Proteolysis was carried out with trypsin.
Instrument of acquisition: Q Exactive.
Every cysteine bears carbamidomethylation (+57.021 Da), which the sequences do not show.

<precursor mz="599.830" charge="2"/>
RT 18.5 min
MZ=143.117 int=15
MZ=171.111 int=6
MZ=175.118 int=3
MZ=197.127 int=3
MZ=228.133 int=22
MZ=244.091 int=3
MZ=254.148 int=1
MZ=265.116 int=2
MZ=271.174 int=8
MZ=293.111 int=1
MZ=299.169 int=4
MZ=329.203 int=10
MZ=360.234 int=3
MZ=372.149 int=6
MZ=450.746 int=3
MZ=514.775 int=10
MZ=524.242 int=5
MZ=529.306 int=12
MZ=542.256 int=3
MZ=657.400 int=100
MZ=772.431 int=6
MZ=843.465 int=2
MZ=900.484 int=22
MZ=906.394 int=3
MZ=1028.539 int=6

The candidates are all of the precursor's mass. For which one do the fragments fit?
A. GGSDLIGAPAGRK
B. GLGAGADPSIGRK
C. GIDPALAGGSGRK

Candidate B, GLGAGADPSIGRK.

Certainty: high
Identified fragments: 360.234 y(3) | 657.400 y(6) | 329.203 y(6)^2 | 772.431 y(7) | 843.465 y(8) | 900.484 y(9) | 450.746 y(9)^2 | 1028.539 y(11) | 514.775 y(11)^2 | 171.111 b(2) | 228.133 b(3) | 299.169 b(4) | 542.256 b(7) | 524.242 b(7)-H2O | 143.117 a(2) | 271.174 a(4) | 244.091 int GAD